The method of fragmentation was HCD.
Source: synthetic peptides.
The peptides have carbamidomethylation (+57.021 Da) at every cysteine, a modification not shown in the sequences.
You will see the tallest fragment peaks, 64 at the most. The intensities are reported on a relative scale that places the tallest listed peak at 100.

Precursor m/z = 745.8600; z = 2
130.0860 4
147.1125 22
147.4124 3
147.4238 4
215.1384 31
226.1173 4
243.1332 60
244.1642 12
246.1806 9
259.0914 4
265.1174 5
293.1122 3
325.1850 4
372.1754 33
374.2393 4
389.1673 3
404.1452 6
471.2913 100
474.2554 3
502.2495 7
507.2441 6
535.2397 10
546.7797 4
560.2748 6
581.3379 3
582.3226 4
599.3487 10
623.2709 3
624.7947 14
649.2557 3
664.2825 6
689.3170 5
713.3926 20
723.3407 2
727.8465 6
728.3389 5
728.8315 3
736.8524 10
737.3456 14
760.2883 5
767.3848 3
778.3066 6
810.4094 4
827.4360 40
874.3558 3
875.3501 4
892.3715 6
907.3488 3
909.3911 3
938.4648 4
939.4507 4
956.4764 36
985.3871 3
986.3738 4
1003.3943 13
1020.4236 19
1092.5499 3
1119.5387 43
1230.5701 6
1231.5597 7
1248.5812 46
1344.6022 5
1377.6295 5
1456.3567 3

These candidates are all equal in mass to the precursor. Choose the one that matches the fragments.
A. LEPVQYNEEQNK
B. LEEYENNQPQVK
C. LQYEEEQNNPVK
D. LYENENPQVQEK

B
Compare the matched b and y ions: 8 for A, 21 for B, 5 for C and 4 for D.

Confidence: confident, 99%
Marked peaks: 130.0860 [y1-NH3], 147.1125 [y1], 215.1384 [a2], 226.1173 [int QP], 243.1332 [b2], 246.1806 [y2], 259.0914 [int EE], 265.1174 [int EY-CO], 293.1122 [int EY], 325.1850 [int PQV], 372.1754 [b3], 374.2393 [y3], 471.2913 [y4], 507.2441 [a4], 535.2397 [b4], 560.2748 [y9 2+], 582.3226 [y5-NH3], 599.3487 [y5], 624.7947 [y10 2+], 664.2825 [b5], 689.3170 [y11 2+], 713.3926 [y6], 736.8524 [precursor-H2O 2+], 737.3456 [precursor-NH3 2+], 810.4094 [y7-NH3], 827.4360 [y7], 874.3558 [b7-H2O], 892.3715 [b7], 938.4648 [y8-H2O], 939.4507 [y8-NH3], 956.4764 [y8], 1003.3943 [b8-NH3], 1020.4236 [b8], 1119.5387 [y9], 1230.5701 [y10-H2O], 1231.5597 [y10-NH3], 1248.5812 [y10], 1344.6022 [b11], 1377.6295 [y11]